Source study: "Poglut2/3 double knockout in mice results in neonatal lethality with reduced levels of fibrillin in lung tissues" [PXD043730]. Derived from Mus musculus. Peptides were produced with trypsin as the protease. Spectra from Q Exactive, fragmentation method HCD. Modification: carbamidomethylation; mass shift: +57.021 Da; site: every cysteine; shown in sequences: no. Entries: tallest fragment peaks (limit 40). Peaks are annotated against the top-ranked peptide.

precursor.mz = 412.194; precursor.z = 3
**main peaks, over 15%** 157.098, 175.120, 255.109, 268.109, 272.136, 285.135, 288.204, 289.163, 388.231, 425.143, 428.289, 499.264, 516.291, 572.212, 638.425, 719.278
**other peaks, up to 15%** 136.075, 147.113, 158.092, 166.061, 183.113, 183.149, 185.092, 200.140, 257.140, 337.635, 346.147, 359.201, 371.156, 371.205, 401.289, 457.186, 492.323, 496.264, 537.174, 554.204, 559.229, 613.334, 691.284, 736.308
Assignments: 388.231 y3, 499.264 y4-NH3, 175.120 y1, 572.212 b5, 285.135 b2, 289.163 y2, 516.291 y4, 272.136 y2-NH3, 425.143 internal HGDD, 719.278 b6, 691.284 a6, 158.092 y1-NH3, 257.140 a2, 371.205 y3-NH3, 457.186 b4, 554.204 b5-H2O
Possible sequences:
1) FHGDDFQVNR [99%]
Modifications: none
Monoisotopic mass: 1233.5527 Da
Intensity explained: 62%
Bonds covered: 7 of 9
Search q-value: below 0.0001
Organism: Mus musculus
Neutral mass: 1233.560 Da